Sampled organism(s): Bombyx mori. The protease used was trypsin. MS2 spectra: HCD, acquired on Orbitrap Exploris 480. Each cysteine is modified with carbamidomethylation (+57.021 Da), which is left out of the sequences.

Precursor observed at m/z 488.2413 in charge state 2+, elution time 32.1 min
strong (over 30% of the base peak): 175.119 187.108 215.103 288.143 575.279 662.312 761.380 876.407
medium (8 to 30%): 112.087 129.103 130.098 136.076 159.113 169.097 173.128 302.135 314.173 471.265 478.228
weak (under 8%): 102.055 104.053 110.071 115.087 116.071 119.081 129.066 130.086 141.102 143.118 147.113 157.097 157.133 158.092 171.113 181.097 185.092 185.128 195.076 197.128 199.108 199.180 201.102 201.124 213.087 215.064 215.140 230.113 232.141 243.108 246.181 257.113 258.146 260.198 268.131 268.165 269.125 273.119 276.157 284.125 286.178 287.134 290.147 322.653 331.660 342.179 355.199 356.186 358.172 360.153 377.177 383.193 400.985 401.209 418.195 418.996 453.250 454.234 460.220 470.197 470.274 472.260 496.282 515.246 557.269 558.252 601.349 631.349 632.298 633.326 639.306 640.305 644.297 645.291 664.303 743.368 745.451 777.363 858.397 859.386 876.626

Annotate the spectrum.
- 575.28: y5
- 662.31: y6
- 215.10: b2
- 761.38: y7
- 175.12: y1
- 187.11: a2
- 876.41: y8
- 288.14: y5^2+
- 478.23: y4
- 314.17: b3
- 302.14: DVS internal
- 112.09: Imm-R-NH3
- 558.25: y5-NH3
- 377.18: y3
- 284.13: DVS-H2O internal
- 645.29: y6-NH3
- 557.27: y5-H2O
- 158.09: y1-NH3
- 644.30: y6-H2O
- 383.19: b4-H2O
- 322.65: y6-H2O^2+
- 331.66: y6^2+
- 743.37: y7-H2O
- 157.10: SP-CO internal
- 286.18: a3
- 171.11: PT-CO internal
- 858.40: y8-H2O
- 360.15: y3-NH3
- 185.09: SP internal
- 401.21: b4
- 273.12: y2-NH3
- 460.22: y4-H2O
- 199.11: PT internal
- 859.39: y8-NH3
- 181.10: PT-H2O internal
- 290.15: y2

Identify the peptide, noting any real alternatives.
VDVSPTSDR, probability 0.99